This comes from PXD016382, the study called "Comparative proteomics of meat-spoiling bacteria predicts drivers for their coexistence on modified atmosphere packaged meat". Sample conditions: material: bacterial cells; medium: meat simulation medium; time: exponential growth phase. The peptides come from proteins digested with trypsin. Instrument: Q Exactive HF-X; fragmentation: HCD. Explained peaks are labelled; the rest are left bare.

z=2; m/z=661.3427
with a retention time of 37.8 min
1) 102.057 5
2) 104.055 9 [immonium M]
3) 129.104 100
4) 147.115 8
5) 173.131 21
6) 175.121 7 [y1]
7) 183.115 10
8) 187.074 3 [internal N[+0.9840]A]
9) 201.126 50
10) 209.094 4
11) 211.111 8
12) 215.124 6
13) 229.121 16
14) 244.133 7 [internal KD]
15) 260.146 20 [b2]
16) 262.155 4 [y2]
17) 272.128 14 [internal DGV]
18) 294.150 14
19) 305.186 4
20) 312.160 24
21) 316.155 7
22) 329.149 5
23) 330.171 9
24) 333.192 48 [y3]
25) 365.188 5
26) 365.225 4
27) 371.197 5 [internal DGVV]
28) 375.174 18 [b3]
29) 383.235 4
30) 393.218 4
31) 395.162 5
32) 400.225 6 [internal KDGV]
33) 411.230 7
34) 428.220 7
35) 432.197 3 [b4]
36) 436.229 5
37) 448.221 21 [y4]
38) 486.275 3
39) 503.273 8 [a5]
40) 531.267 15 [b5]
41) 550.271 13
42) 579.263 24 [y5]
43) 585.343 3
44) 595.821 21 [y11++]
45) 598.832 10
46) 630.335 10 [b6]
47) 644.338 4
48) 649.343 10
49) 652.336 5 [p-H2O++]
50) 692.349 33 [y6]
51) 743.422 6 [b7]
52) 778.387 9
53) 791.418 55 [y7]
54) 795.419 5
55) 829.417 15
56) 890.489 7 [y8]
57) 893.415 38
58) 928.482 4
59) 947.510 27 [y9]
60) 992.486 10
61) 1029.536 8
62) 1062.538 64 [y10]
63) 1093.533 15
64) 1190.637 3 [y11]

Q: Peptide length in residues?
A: Its length is 12 residues.

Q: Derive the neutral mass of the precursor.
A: By the relation M = (m/z − 1.00728) × 2, M is 1320.671 Da.

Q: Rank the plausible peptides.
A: MKDGVVIMN[+0.9840]ASR [near certain]

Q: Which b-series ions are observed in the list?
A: b2, b3, b4, b5, b6 and b7.

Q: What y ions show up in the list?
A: y1, y2, y3, y4, y5, y6, y7, y8, y9, y10 and y11.

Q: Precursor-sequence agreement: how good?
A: That is an error of +13.5 ppm, since the calculated m/z is 661.3338.

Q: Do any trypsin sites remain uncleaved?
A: Uncut after K2; total 1.